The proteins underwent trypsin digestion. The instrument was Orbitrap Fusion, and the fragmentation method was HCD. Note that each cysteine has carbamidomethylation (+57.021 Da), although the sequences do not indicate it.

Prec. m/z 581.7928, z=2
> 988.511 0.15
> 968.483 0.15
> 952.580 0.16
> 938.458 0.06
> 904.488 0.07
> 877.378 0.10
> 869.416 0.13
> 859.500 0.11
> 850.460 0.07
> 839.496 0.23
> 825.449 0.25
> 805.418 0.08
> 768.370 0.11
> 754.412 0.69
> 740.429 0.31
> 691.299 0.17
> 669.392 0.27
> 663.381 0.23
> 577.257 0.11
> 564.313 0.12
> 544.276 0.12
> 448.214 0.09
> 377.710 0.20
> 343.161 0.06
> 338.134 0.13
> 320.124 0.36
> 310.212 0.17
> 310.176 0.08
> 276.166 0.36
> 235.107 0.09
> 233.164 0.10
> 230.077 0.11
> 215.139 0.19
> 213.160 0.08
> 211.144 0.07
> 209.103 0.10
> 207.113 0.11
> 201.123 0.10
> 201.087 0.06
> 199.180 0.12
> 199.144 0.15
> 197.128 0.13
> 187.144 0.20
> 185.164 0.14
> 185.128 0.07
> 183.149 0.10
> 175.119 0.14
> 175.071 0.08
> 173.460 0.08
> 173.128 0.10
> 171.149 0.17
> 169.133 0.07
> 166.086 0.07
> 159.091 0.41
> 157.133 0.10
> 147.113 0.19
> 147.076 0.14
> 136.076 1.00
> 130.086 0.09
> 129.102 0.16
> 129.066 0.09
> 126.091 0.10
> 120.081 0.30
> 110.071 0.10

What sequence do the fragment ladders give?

Taking the precursor at m/z 581.7928 with its charge of 2+, we get a neutral mass of 1161.571 Da.

Reading from the C-terminal end, the y series starts at water plus a proton (19.018):
y1 147.113: +128.095 = K
y2 310.176: +163.063 = Y
y4 544.276: +234.100 = a gap that could be A + Y, or F + S, or H + P
y6 754.412: +210.136 = a gap that could be L/I + P
y7 825.449: +71.037 = A
y8 988.511: +163.062 = Y
From: last y ion; to: whole peptide (MH+); difference: 174.07 = perhaps S + S

b series from the N-terminal end, starting value H+ (1.007):
b2 175.071: +174.064 = perhaps S + S
b3 338.134: +163.063 = Y

The steps fix <174.064>YA<210.136><234.100>YK, where a mass stands for residues that they leave open.

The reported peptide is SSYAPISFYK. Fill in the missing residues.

SS weighs 174.064, for the gap of 174.064.
PI weighs 210.137, for the gap of 210.136.
SF weighs 234.100, for the gap of 234.100.
Whole peptide: calculated 1161.571 Da, measured 1161.571.

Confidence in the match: 99%
Peak assignments:
147.113  y1+
310.176  y2+
544.276  y4+
754.412  y6+
377.710  y6++
825.449  y7+
988.511  y8+
175.071  b2+
338.134  b3+
129.102  y1-H2O+
130.086  y1-NH3+
320.124  b3-H2O+
147.076  a2+
120.081  imm F
136.076  imm Y